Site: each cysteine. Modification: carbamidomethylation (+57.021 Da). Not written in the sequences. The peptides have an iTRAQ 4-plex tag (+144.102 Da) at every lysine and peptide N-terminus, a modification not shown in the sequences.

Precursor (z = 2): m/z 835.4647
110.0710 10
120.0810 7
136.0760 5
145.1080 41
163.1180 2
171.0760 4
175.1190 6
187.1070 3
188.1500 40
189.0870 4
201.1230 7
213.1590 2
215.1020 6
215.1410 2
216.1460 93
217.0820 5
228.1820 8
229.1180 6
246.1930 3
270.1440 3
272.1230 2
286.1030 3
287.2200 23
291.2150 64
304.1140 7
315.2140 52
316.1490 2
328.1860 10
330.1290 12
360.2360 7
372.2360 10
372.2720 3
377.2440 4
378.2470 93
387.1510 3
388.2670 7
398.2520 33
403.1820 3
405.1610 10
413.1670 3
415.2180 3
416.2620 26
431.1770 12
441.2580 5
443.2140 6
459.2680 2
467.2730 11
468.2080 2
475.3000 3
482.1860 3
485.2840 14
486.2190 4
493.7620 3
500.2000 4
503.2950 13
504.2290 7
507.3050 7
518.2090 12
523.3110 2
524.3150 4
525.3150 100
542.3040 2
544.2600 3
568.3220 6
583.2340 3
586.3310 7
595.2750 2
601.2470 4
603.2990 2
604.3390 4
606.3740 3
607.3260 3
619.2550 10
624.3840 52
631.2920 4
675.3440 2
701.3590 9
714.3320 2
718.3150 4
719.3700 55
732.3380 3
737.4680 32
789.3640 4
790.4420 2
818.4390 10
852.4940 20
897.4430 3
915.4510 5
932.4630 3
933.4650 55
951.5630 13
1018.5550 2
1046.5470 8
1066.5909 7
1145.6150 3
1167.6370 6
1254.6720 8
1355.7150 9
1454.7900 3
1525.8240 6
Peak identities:
291.2150: y1
378.2470: y2
525.3150: y3
624.3840: y4
737.4680: y5
852.4940: y6
951.5630: y7
1066.5909: y8
1167.6370: y9
1254.6720: y10
1355.7150: y11
1454.7900: y12
216.1460: b1
315.2140: b2
416.2620: b3
503.2950: b4
604.3390: b5
719.3700: b6
818.4390: b7
933.4650: b8
1046.5470: b9
1145.6150: b10
360.2360: y2-H2O
507.3050: y3-H2O
606.3740: y4-H2O
398.2520: b3-H2O
485.2840: b4-H2O
586.3310: b5-H2O
701.3590: b6-H2O
915.4510: b8-H2O
188.1500: a1
287.2200: a2
388.2670: a3
475.3000: a4
790.4420: a7
1018.5550: a9
171.0760: internal TS-H2O
187.1070: internal DV-CO
189.0870: internal TS
201.1230: internal VT
213.1590: internal IV
215.1020: internal DV
217.0820: internal TD
229.1180: internal DI
286.1030: internal STD-H2O
304.1140: internal STD
316.1490: internal TDV
328.1860: internal VDI
330.1290: internal DVD
403.1820: internal STDV
405.1610: internal TSTD
431.1770: internal TDVD
443.2140: internal DVDI
120.0810: imm F
145.1080: cleaved tag
Best hit: AVTSTDVDIVFSK
Confidence: firm
Formula: C69[13C]6H124N16[15N]2O24
Theoretical neutral mass: 1668.9178 Da
Precursor mass error: -1.8 ppm
Explained intensity: 84%
Cleavages seen: 12 of 12
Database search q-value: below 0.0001
Organism: Mus musculus
Neutral mass: 1668.915 Da
Stretches of unproven order: none

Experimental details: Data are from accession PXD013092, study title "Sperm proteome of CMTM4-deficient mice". The biological source of the sample is Mus musculus. The sample: material: sperm; itraq mix: Cmtm4 knockout and wild type. The sample was digested using trypsin. Run on Q Exactive.